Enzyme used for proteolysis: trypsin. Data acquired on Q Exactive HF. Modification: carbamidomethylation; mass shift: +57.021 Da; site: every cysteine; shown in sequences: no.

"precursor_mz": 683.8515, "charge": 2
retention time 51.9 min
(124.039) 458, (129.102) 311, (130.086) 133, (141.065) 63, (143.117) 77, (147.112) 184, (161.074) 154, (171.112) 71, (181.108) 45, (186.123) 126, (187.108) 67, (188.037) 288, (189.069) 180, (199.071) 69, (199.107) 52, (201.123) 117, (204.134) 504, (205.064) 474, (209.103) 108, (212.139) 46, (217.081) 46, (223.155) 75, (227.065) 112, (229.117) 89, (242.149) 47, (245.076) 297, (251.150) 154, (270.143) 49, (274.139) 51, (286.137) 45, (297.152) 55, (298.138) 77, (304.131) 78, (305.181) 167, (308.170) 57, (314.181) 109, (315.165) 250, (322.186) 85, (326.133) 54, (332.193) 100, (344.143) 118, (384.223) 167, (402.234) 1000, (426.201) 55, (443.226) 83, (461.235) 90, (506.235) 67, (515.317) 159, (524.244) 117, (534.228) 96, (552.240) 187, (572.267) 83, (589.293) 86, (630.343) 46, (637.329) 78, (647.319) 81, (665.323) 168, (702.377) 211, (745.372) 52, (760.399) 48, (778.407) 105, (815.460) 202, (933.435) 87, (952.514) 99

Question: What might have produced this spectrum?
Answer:
1. EDVAHLLQEQGK: 0.99

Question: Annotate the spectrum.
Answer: 129.102 is y1-H2O; 130.086 is y1-NH3; 147.112 is y1; 186.123 is y2-H2O; 187.108 is y2-NH3; 204.134 is y2; 217.081 is a2; 227.065 is b2-H2O; 245.076 is b2; 286.137 is int(DVA); 308.170 is int(VAH); 314.181 is y3-H2O; 315.165 is y3-NH3; 322.186 is int(AHL); 326.133 is b3-H2O; 332.193 is y3; 344.143 is b3; 443.226 is y4-H2O; 461.235 is y4; 524.244 is a5; 534.228 is b5-H2O; 552.240 is b5; 572.267 is y5-NH3; 589.293 is y5; 637.329 is a6; 647.319 is b6-H2O; 665.323 is b6; 702.377 is y6; 760.399 is b7-H2O; 778.407 is b7; 815.460 is y7; 952.514 is y8
Looks chimeric with: GM(+15.99)VEGMDDLPTGK (2+), giving 205.064 is b2; 304.131 is b3; 305.181 is y3; 402.234 is y4; 515.317 is y5; 630.343 is y6; 745.372 is y7; 933.435 is y9